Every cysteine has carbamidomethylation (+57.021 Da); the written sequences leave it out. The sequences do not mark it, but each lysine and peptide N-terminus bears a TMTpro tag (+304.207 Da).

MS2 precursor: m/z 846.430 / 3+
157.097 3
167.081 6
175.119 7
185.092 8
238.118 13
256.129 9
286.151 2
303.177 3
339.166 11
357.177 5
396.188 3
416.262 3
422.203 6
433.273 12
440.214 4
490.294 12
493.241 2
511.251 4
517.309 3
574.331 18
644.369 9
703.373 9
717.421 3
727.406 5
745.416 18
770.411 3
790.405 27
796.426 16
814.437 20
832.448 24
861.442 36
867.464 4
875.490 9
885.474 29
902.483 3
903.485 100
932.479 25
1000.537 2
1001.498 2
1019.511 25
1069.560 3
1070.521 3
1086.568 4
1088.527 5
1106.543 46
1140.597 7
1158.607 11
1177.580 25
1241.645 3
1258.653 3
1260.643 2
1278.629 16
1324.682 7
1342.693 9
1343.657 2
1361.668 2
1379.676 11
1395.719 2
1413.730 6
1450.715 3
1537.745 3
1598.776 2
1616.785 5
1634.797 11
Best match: QGPGTSAPSATTASSAASEGTLQR, 99%
Mods: only the fixed ones
Molecular formula: C97[13C]7H174N30[15N]2O41
Calculated monoisotopic mass: 2536.2690 Da
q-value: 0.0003
Residues the ladder does not order: P3-G4
Peak identities: y1 = 175.119; y2 = 303.177; y3 = 416.262; y4 = 517.309; y5 = 574.331; y6 = 703.373; y7 = 790.405; y8 = 861.442; y9 = 932.479; y10 = 1019.511; y11 = 1106.543; y12 = 1177.580; y13 = 1278.629; y14 = 1379.676; y15 = 1450.715; y16 = 1537.745; y17 = 1634.797; b1 = 433.273; b2 = 490.294; b4 = 644.369; b5 = 745.416; b6 = 832.448; b7 = 903.485; b8 = 1000.537; b10 = 1158.607; y2-NH3 = 286.151; y10-H2O = 1001.498; y11-H2O = 1088.527; y14-H2O = 1361.668; y17-H2O = 1616.785; b5-H2O = 727.406; b6-H2O = 814.437; b7-H2O = 885.474; b9-H2O = 1069.560; b10-H2O = 1140.597; b11-H2O = 1241.645; b12-H2O = 1342.693; b13-H2O = 1413.730; a5 = 717.421; a7 = 875.490; internal PS-CO = 157.097; internal PS-H2O = 167.081; internal PS = 185.092; internal PGT-H2O = 238.118; internal PGT = 256.129; internal TSAP = 357.177; internal PGTSAP = 511.251

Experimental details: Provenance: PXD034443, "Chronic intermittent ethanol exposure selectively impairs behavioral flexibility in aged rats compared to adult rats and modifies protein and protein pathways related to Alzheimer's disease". Species sampled: Rattus norvegicus. Sample details: material: hippocampus; time: aged (70 weeks old at start); tmt mix: ethanol gavage and water gavage rats; fraction: 15. Digestion: trypsin. The mass spectrometer used for acquisition was Q Exactive HF.